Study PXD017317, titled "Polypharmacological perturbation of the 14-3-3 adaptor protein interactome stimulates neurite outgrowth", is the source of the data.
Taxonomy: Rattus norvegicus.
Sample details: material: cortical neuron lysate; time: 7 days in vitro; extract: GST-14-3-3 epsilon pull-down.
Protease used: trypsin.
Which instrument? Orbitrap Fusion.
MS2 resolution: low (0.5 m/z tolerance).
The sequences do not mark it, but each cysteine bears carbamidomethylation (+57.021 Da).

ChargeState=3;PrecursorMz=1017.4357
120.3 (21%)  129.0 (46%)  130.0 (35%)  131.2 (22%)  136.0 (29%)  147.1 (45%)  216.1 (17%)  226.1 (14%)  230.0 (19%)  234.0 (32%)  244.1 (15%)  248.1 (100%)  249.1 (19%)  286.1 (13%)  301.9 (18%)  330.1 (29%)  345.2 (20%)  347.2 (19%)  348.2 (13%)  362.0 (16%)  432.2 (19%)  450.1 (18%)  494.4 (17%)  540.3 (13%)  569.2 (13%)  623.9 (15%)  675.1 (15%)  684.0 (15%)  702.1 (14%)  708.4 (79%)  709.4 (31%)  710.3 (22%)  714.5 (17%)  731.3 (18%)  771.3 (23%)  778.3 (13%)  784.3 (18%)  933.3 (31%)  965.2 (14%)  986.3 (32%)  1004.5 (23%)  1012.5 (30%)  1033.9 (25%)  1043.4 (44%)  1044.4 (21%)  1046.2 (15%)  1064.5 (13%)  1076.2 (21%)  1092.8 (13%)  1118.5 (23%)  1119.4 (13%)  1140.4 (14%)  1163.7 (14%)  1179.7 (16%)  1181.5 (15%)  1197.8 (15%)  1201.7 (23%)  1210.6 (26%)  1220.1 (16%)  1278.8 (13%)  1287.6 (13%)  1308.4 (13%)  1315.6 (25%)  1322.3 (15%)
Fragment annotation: 129.0 y1-H2O, 136.0 immonium Y, 147.1 y1, 248.1 y2, 330.1 b4, 345.2 y3-H2O, 432.2 y4-H2O, 450.1 y4, 684.0 y13^2+, 771.3 y7, 986.3 y9, 1004.5 b18^2+, 1043.4 y10, 1044.4 y10 isotope, 1140.4 b21^2+, 1210.6 b23-H2O^2+, 1287.6 y23^2+
Candidate: SANGFPYREEEEGAFGEHGSQGTYSDTK
Assignment confidence: very likely, 90%
Modified residues: none; Elemental formula: C130H184N36O50; Calculated mass: 3049.2962 Da; Precursor mass error: -3.6 ppm; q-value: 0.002; Protein's organism: Rattus norvegicus; Observed mass: 3049.285 Da